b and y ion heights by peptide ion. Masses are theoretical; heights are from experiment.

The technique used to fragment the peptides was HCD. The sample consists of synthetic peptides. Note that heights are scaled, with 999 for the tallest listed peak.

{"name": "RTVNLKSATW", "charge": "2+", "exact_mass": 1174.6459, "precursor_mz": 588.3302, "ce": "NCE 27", "data": [[205.097, 416, "y1"], [258.156, 24, "b2"], [306.145, 999, "y2"], [356.727, 31, "b6++"], [357.224, 103, "b3"], [377.182, 68, "y3"], [400.243, 158, "b7++"], [435.761, 334, "b8++"], [459.756, 15, "y8++"], [464.214, 91, "y4"], [471.267, 198, "b4"], [486.285, 915, "b9++"], [584.352, 821, "b5"], [592.309, 170, "y5"], [705.393, 40, "y6"], [712.446, 886, "b6"], [799.478, 232, "b7"], [819.436, 24, "y7"], [870.516, 717, "b8"], [971.563, 176, "b9"], [1019.552, 33, "y9"]]}

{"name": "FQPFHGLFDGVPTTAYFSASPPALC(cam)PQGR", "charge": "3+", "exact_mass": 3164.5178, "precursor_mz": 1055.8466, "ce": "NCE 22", "data": [[175.119, 49, "y1"], [276.134, 26, "b2"], [457.252, 184, "y4"], [498.258, 847, "y9++"], [541.774, 78, "y10++"], [617.282, 147, "y5"], [694.343, 37, "y13++"], [801.404, 32, "y7"], [808.399, 91, "b15++"], [827.420, 36, "b7"], [889.930, 113, "b16++"], [898.456, 114, "y8"], [960.967, 79, "y18++"], [963.465, 107, "b17++"], [974.488, 31, "b8"], [995.509, 999, "y9"], [1006.981, 56, "b18++"], [1039.012, 32, "y20++"], [1042.499, 117, "b19++"], [1082.541, 341, "y10"], [1086.015, 225, "b20++"], [1153.578, 139, "y11"], [1240.610, 147, "y12"], [1245.605, 249, "b11"], [1387.679, 41, "y13"]]}

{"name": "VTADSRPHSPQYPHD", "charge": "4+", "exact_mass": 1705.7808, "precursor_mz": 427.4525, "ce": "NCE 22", "data": [[134.045, 108, "y1"], [201.123, 81, "b2"], [271.104, 34, "y2"], [378.669, 120, "y6++"], [387.187, 52, "b4"], [440.874, 322, "y11+++"], [476.236, 30, "b9++"], [502.896, 516, "y13+++"], [525.255, 28, "b14+++"], [536.578, 999, "y14+++"], [588.791, 42, "b11++"], [660.808, 51, "y11++"], [718.321, 130, "y12++"], [753.840, 41, "y13++"], [756.331, 74, "y6"]]}

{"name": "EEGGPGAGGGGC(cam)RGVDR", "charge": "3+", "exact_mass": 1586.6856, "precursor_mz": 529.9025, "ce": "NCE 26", "data": [[175.119, 26, "y1"], [259.092, 86, "b2"], [316.114, 8, "b3"], [373.135, 18, "b4"], [438.709, 15, "y8++"], [446.236, 4, "y4"], [467.220, 87, "y9++"], [495.730, 999, "y10++"], [531.249, 289, "y11++"], [559.760, 249, "y12++"], [598.247, 6, "b7"], [608.286, 580, "y13++"], [636.797, 127, "y14++"], [665.307, 813, "y15++"], [729.829, 21, "y16++"]]}

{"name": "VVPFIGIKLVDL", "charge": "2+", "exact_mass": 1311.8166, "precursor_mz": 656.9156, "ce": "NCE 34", "data": [[132.102, 405, "y1"], [199.144, 557, "b2"], [247.129, 674, "y2"], [296.197, 113, "b3"], [557.847, 494, "y10++"], [587.376, 680, "y5"], [700.460, 132, "y6"], [757.482, 999, "y7"], [870.566, 968, "y8"], [967.634, 62, "b9"], [1017.634, 452, "y9"], [1114.687, 384, "y10"]]}